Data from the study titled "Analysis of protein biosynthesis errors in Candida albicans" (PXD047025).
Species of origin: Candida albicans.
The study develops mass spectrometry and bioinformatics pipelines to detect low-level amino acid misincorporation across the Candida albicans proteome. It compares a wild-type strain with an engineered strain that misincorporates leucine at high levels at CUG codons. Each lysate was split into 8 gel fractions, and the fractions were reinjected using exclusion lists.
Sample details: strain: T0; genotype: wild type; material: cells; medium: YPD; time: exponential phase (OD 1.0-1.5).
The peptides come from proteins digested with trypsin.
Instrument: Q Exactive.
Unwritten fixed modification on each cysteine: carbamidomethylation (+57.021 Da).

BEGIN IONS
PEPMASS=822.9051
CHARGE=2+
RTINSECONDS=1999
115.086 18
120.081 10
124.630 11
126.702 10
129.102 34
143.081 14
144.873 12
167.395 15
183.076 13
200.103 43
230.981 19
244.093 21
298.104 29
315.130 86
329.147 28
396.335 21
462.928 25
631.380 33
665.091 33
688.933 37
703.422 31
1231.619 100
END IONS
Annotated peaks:
- y6, 631.380
- y12, 1231.619
- b2, 200.103
- b3, 315.130
- y1-H2O, 129.102
- b2-NH3, 183.076
- b3-NH3, 298.104
- int(QD), 244.093
Top hit: AQDVAEDVDAGAKDIK (confidence 0.90)
Formula: C68H113N19O28
Calculated monoisotopic mass: 1643.8002 Da
Backbone bonds with an ion: 4 of 15
Protein: Asr2p (ASR2, A0A1D8PTU7)
Residues: 181-196
Observed mass: 1643.796 Da
Order taken from the database: A1-Q2, A5-A10, G11-K16